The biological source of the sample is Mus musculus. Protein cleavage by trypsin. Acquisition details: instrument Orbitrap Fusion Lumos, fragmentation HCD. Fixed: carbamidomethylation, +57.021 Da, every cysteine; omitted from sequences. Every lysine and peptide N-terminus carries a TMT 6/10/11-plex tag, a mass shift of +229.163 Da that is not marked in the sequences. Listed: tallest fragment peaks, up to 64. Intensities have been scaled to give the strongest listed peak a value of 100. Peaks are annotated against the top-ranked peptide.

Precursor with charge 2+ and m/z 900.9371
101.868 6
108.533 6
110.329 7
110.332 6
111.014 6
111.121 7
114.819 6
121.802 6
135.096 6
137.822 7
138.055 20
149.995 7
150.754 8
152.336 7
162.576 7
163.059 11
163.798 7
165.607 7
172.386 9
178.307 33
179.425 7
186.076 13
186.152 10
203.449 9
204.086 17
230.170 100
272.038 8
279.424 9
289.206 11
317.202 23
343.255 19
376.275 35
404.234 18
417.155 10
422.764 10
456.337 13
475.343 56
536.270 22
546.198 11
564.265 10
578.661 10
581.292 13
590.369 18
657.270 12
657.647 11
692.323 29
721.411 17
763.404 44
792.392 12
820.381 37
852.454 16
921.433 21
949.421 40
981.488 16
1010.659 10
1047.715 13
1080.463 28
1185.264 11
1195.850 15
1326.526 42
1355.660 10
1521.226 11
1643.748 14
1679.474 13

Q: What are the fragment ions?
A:
376.28	y1 +K
475.34	y2 +V
590.37	y3 +D
721.41	y4 +M
852.45	y5 +M
981.49	y6 +E
317.20	b1 +S
404.23	b2 +S
564.27	b3 +C
692.32	b4 +Q
820.38	b5 +Q
949.42	b6 +E
1080.46	b7 +M
1326.53	b9 +MD
289.21	a1
536.27	a3
792.39	a5
921.43	a6
417.16	int(CQQ)
546.20	int(CQQE)
230.17	tag ion

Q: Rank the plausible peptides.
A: SSCQQEMMDVK (confidence 0.99)

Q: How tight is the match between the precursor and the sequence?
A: theoretical_mz=900.9384; error=-1.4 ppm.